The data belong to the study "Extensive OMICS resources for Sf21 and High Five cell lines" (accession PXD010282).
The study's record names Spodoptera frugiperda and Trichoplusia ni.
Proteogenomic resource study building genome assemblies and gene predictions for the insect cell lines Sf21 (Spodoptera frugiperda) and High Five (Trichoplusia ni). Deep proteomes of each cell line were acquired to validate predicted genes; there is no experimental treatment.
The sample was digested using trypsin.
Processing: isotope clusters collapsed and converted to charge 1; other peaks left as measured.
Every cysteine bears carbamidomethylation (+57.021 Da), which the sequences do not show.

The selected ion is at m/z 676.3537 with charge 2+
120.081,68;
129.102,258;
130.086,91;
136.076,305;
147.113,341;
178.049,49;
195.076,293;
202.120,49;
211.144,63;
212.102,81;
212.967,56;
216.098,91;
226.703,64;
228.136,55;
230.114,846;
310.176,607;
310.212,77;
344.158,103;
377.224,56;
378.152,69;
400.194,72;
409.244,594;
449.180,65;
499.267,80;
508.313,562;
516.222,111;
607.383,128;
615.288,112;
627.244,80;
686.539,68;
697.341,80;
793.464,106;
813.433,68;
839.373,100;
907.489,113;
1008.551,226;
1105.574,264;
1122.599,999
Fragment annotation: 129.10 (y1-H2O) | 130.09 (y1-NH3) | 136.08 (Imm-Y) | 147.11 (y1) | 202.12 (a2) | 212.10 (b2-H2O) | 216.10 (internal NT) | 230.11 (b2) | 310.18 (y2) | 344.16 (b3) | 409.24 (y3) | 499.27 (internal NWVV) | 508.31 (y4) | 516.22 (internal NTNW) | 607.38 (y5) | 793.46 (y6) | 1008.55 (y8) | 1105.57 (y9-NH3) | 1122.60 (y9)
First choice: TQNTNWVVVYK - 99%
Intensity explained: 78%; Bond coverage: 8 of 10; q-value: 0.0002; Residues whose order the peaks leave open: T1-Q2, T4-N5